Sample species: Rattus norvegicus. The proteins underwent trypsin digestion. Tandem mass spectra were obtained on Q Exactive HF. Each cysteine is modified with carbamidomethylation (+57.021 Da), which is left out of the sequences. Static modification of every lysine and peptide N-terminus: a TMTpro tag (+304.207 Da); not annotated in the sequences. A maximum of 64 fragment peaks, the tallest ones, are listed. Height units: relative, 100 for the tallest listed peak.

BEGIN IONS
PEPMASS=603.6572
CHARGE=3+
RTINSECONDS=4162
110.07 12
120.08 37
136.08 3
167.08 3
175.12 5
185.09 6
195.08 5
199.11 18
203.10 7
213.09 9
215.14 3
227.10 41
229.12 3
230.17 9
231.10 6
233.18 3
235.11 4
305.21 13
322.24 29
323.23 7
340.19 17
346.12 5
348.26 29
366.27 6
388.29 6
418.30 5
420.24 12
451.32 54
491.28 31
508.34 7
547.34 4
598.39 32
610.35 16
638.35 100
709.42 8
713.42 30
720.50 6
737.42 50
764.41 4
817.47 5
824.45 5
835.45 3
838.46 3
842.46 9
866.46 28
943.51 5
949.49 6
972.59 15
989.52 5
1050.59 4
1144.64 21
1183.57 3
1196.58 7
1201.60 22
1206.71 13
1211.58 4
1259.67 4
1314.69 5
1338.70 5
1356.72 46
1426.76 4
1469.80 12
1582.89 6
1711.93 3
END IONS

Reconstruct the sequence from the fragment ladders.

Given a precursor m/z of 603.6572 and a charge of 3+, the neutral mass equals 1807.950 Da.

y series, read from the C-terminus, beginning at water plus a proton (19.018):
y1 451.32: +432.30 = K(+304.21)
y2 598.39: +147.07 = F
y3 713.42: +115.03 = D
y4 842.46: +129.04 = E
y5 943.51: +101.05 = T
Step from the last y ion to MH+: 865.45 = a gap, left open

b series read N-terminus first; origin at a proton (1.007):
b1 420.24: +419.23 = D with the terminal +304.21
b2 491.28: +71.04 = A
b3 638.35: +147.07 = F
b4 737.42: +99.07 = V
b5 866.46: +129.04 = E
b 1211.58: +345.12 = a gap, left open
From the last b ion up to MH+ less water: 579.37 = a mass that would fit F + K(+304.21)

Calculated mass 1807.949 Da; matched peptide DAFVETEDFK.

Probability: 99%
Annotation: 638.35 [b3], 451.32 [y1], 737.42 [b4], 120.08 [imm. F], 598.39 [y2], 491.28 [b2], 713.42 [y3], 866.46 [b5], 610.35 [a3], 305.21 [intact tag], 420.24 [b1], 213.09 [int ET-18], 842.46 [y4], 709.42 [a4], 203.10 [int ET-28], 231.10 [int ET], 949.49 [b6-18], 346.12 [int TED], 943.51 [y5], 824.45 [y4-18], 1211.58 [b8], 229.12 [int VE], 1183.57 [a8], 838.46 [a5]